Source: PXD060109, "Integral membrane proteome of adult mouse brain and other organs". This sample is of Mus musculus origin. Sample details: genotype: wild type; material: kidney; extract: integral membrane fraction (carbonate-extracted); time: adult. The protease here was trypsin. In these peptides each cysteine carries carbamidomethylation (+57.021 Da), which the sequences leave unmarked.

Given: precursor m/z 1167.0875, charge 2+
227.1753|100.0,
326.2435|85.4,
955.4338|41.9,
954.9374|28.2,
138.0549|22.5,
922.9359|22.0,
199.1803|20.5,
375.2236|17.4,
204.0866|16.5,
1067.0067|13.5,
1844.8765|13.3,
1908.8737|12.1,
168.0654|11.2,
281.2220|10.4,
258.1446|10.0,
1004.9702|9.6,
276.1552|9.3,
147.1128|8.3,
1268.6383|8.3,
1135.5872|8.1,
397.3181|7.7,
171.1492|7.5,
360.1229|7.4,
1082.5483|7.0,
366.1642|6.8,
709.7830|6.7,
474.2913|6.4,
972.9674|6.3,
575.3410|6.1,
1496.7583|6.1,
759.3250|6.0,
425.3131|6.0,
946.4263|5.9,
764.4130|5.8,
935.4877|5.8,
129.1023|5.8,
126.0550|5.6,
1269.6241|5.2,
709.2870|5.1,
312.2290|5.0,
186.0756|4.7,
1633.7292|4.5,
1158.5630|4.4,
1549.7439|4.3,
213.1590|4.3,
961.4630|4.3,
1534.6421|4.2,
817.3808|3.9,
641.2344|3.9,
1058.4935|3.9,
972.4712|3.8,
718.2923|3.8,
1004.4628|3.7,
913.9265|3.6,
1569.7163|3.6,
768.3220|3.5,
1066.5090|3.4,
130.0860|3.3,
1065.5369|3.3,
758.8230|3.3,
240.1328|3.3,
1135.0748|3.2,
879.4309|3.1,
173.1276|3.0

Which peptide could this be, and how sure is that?
LLVVPM[Oxidation]DGSHWFTMQTVVEK (prob. 99%)

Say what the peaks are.
147.1128: y_1; 276.1552: y_2; 375.2236: y_3; 474.2913: y_4; 575.3410: y_5; 935.4877: y_8; 1082.5483: y_9; 1268.6383: y_10; 1549.7439: y_13; 1908.8737: y_16; 954.9374: y_16++; 1004.4628: y_17++; 227.1753: b_2; 326.2435: b_3; 425.3131: b_4; 1065.5369: b_10; 129.1023: y_1-H2O; 130.0860: y_1-NH3; 258.1446: y_2-H2O; 922.9359: y_16-CH4SO++; 946.4263: y_16-NH3++; 972.4712: y_17-CH4SO++; 199.1803: a_2; 397.3181: a_4; 1158.5630: precursor-NH3++; 213.1590: internal-LV; 312.2290: internal-LVV; 360.1229: internal-PM[Oxidation]D; 641.2344: internal-PM[Oxidation]DGSH; 955.4338: y_16++ isotope; 972.9674: y_17-CH4SO++ isotope

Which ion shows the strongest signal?
The ion observed at m/z 227.1753 is b_2. It represents the first 2 residues (LL), charge 1+.